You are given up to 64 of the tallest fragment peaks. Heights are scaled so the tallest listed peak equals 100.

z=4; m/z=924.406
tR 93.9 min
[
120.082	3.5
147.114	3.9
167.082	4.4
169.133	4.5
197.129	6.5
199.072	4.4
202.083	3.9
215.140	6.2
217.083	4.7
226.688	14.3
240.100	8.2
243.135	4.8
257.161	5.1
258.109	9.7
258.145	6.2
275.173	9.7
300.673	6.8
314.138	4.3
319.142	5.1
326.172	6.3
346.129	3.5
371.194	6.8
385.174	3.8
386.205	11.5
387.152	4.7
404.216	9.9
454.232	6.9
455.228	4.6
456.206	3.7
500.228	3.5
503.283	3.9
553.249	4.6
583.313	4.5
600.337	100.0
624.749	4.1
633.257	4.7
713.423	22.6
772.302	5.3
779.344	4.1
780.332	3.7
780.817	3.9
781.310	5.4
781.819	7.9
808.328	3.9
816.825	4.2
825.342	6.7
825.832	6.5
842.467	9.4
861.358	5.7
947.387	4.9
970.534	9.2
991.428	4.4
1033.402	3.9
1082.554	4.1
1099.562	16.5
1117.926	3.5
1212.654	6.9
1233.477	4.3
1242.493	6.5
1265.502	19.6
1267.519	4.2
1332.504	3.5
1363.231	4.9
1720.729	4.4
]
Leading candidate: NGFPHPEPDC(cam)NPSEAASEESNSEIEQEIPVEQK
ID confidence: near certain
Runners-up: none close
Mods: carbamidomethylation on C10; Molecular formula: C154H232N42O62S; Intensity explained: 83%; Bond coverage: 18 of 32; Protein match: Nucleolar RNA helicase 2 (DDX21, Q9NR30); Species: Homo sapiens; Neutral mass: 3693.595 Da; Order not shown by the fragments: N1-F3, P4-H5, P6-E7, P8-D9, C10-N11, P12-A15, S17-E19, S20-E23
Assigned peaks:
mz,ion
600.337,y5+
713.423,y6+
1265.502,b11+
1099.562,y9+
386.205,y3-H2O+
404.216,y3+
258.109,internal EQ
275.173,y2+
842.467,y7+
970.534,y8+
240.100,internal EQ-H2O
781.819,b14-NH3++ M+1
1212.654,y10+
454.232,internal PVEQ
300.673,y5++
371.194,internal IEQ
825.342,b15++
197.129,internal PV
326.172,internal PVE
215.140,internal EI-CO
258.145,y2-NH3+
781.310,b14-NH3++
257.161,y2-H2O+
319.142,b3+
243.135,internal EI
217.083,internal SE
633.257,b11++
387.152,internal EQE
553.249,b5+
169.133,internal PV-CO
583.313,y5-NH3+
1720.729,b16+
199.072,internal SE-H2O
991.428,b9+
1233.477,b23-NH3++
314.138,internal PSE
816.825,b15-NH3++
624.749,b11-NH3++
779.344,b7+
1082.554,y9-NH3+
147.114,y1+
1033.402,b19++
202.083,internal SN
780.817,b14-H2O++
503.283,y4+
385.174,internal PSEA
120.082,F immonium
346.129,internal SEE

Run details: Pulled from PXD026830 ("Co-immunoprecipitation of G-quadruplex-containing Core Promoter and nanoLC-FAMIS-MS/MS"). The sample comes from Homo sapiens. Sample conditions: strain: HEK293T; material: nuclear extract; extract: pull-down with biotinylated G4-containing core promoter DNA; treatment: vehicle (DMSO). The proteins were cleaved with trypsin. Fragmentation by HCD; spectra measured on Orbitrap Exploris 480.